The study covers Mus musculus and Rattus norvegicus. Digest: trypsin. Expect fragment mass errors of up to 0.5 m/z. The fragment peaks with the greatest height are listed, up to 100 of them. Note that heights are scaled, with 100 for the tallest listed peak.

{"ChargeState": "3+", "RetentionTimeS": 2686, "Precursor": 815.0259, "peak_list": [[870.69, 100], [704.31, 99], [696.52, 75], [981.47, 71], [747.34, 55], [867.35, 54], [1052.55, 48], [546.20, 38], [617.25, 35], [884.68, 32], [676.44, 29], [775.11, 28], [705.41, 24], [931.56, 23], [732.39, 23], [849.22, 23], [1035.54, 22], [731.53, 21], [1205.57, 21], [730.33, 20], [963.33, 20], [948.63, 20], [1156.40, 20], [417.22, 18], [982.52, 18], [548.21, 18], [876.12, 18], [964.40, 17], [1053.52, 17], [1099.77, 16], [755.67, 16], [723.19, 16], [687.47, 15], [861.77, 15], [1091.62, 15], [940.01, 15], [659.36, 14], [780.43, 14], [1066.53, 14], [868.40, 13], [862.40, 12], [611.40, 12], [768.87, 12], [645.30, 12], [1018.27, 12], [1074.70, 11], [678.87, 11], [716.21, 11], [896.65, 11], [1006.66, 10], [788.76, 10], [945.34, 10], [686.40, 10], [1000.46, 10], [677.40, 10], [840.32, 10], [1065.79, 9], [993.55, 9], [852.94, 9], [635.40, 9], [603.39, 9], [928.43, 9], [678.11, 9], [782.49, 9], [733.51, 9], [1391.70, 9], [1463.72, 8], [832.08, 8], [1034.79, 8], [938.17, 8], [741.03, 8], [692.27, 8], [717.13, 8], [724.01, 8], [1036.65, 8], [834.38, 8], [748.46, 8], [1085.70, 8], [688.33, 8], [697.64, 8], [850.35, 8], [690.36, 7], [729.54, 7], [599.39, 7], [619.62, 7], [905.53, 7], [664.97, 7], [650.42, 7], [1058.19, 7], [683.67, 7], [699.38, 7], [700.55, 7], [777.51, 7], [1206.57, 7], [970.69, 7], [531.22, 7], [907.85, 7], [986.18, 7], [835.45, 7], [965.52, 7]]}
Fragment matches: 870.69 (b14²⁺) | 704.31 (y6) | 696.52 (b11²⁺) | 981.47 (y8) | 747.34 (b6) | 867.35 (y7) | 1052.55 (y9) | 546.20 (y4) | 617.25 (y5) | 884.68 (y15²⁺) | 705.41 (y6+i) | 1205.57 (b10) | 730.33 (b6-NH3) | 963.33 (b8 or y8-H2O) | 948.63 (y16²⁺) | 417.22 (y3) | 982.52 (y8+i) | 548.21 (b4) | 1053.52 (y9+i) | 687.47 (b11-H2O²⁺) | 1091.62 (b9) | 868.40 (y7+i) | 788.76 (b13²⁺) | 603.39 (b10²⁺) | 741.03 (y12²⁺) | 834.38 (b7) | 748.46 (b6+i) | 1206.57 (b10+i) | 531.22 (b4-NH3)
Peptide: NYNK[+27.9949]QASEQNWANYSAEQNR
Certainty: moderate, 70%
Runners-up: [+27.9949]-NYNKQASEQNWANYSAEQNR (very low, 20%)
Precursor neutral mass: 2442.056 Da